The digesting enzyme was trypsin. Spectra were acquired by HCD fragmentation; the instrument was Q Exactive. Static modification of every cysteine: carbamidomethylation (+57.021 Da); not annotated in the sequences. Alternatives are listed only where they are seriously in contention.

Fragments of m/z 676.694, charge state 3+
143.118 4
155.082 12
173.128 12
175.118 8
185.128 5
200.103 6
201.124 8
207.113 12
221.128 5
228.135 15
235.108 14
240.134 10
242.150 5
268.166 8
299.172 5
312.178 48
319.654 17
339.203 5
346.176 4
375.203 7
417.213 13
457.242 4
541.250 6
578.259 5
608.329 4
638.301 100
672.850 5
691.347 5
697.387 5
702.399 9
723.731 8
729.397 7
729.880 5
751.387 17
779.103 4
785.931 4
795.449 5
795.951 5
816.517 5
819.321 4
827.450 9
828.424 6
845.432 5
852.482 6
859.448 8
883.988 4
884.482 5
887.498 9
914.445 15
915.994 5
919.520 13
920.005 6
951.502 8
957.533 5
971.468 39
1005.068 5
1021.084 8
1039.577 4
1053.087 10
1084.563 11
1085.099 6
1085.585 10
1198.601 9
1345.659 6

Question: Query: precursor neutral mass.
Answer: 2027.060 Da; that is (m/z − 1.00728) times 3.

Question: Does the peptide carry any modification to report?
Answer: No, there is none to report.

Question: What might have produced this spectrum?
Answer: GTVQAILFNLGYLPGGDHR (99%)

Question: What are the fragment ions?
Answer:
int PG: 155.082
int TV-CO: 173.128
y1: 175.118
int AI: 185.128
int QA: 200.103
int TV: 201.124
int VQ: 228.135
b3-H2O: 240.134
int LPG: 268.166
int VQA: 299.172
y2: 312.178
y6++: 319.654
int LFN: 375.203
b5: 457.242
y5: 541.250
y6: 638.301
y13++: 729.880
y7: 751.387
y8: 914.445
y9: 971.468
y10: 1084.563
y11: 1198.601
y12: 1345.659

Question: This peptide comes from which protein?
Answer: rRNA methylase (ANACAC_01151, B0MC60, Anaerostipes caccae), residues 92 to 110.

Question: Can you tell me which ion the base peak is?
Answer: The peak at m/z 638.301 is assigned to y6, which represents the last 6 residues (PGGDHR), charge 1+.